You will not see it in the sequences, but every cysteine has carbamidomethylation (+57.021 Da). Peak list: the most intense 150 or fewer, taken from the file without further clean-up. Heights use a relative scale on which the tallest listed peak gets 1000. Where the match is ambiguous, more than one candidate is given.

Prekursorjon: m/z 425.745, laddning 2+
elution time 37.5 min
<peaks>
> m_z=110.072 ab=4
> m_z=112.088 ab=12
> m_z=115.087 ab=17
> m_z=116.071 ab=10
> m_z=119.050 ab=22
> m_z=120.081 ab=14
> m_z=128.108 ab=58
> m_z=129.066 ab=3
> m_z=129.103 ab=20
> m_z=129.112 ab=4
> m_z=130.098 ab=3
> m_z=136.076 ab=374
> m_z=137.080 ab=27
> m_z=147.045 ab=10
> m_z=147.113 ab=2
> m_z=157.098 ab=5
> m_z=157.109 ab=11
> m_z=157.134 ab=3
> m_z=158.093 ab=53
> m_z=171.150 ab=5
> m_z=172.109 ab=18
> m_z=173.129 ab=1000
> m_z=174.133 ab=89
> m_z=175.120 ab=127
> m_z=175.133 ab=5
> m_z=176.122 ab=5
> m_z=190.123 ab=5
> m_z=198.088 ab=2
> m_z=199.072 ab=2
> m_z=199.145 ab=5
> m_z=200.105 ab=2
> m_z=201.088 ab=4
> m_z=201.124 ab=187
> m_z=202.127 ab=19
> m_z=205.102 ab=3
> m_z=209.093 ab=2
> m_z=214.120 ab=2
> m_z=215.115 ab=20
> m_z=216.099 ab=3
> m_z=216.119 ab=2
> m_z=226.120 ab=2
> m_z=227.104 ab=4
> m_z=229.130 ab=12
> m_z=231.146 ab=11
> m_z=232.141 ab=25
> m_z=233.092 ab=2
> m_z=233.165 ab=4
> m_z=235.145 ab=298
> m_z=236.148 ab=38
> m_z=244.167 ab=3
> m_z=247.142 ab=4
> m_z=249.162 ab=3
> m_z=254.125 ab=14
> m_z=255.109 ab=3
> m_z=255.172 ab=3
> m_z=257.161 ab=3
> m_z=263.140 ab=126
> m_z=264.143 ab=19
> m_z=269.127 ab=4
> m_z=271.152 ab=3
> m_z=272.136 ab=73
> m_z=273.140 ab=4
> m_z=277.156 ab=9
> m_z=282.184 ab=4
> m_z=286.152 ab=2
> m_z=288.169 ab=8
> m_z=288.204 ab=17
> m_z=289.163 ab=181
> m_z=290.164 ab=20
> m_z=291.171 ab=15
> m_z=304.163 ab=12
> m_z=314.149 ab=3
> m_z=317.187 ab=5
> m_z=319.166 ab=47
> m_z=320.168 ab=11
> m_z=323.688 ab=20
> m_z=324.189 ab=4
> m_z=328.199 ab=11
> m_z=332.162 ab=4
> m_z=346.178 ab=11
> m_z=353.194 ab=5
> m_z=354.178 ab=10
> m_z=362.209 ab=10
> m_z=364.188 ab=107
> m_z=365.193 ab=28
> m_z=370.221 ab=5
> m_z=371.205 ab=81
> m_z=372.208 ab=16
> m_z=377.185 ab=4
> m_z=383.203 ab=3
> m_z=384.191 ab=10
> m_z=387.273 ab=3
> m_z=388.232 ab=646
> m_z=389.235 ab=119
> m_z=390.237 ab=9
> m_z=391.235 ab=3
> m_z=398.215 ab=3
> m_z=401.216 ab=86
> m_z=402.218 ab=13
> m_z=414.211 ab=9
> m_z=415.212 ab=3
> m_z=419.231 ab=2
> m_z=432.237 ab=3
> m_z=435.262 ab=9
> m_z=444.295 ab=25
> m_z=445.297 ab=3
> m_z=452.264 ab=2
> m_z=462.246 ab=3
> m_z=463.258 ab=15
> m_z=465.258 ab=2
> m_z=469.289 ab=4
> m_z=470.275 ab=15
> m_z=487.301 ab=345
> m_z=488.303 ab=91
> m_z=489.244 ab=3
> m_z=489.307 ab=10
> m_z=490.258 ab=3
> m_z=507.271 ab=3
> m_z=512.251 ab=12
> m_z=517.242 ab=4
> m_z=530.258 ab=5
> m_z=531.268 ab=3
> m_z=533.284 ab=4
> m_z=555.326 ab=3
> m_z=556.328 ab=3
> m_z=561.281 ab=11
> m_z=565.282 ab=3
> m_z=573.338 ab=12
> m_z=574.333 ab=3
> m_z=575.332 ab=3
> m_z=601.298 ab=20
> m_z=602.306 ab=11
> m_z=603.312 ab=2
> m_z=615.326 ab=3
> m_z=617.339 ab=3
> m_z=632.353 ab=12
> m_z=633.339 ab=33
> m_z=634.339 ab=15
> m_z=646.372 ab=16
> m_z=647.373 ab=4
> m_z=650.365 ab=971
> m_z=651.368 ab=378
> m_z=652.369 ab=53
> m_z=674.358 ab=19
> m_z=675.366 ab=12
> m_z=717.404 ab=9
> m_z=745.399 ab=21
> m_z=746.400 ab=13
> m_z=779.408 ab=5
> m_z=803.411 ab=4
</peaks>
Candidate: SIYVVGGR, probability 99%
Modified residues: none
Calculated monoisotopic mass: 849.4709 Da
Share of listed intensity explained: 87%
Source protein: Kelch-like protein 40 (KLHL40, Q2TBA0)
Neutral mass: 849.475 Da
Peaks accounted for:
a2	173.129
y6	650.365
y4	388.232
y6 M+1	651.368
immonium Y	136.076
y5	487.301
internal YV-CO	235.145
b2	201.124
y3	289.163
y1	175.120
internal YV	263.140
y4 M+1	389.235
b3	364.188
y5 M+1	488.303
a2 M+1	174.133
y4-NH3	371.205
y3-NH3	272.136
y1-NH3	158.093
y6 M+2	652.369
internal YV-CO M+1	236.148
y6-NH3	633.339
b3 M+1	365.193
immonium Y M+1	137.080
y2	232.141
y3 M+1	290.164
y2-NH3	215.115
internal VG-CO	129.103
b2 M+1	202.127
internal YV M+1	264.143
y4-NH3 M+1	372.208
y5-NH3	470.275
y6-NH3 M+1	634.339
b4	463.258
immonium R-NH3	112.088
y1-H2O	157.109
b3-H2O	346.178
y5 M+2	489.307
internal YVV	362.209
a4	435.262
y4 M+2	390.237
internal IY	277.156
internal VV-CO	171.150
y1 M+1	176.122
y4-H2O	370.221
internal VG	157.098
internal VV	199.145
y3-NH3 M+1	273.140
internal IY-CO	249.162
y3-H2O	271.152
internal YVVG	419.231
internal VGG	214.120
y2-NH3 M+1	216.119

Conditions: Material from Homo sapiens was analysed. Fragmentation = HCD.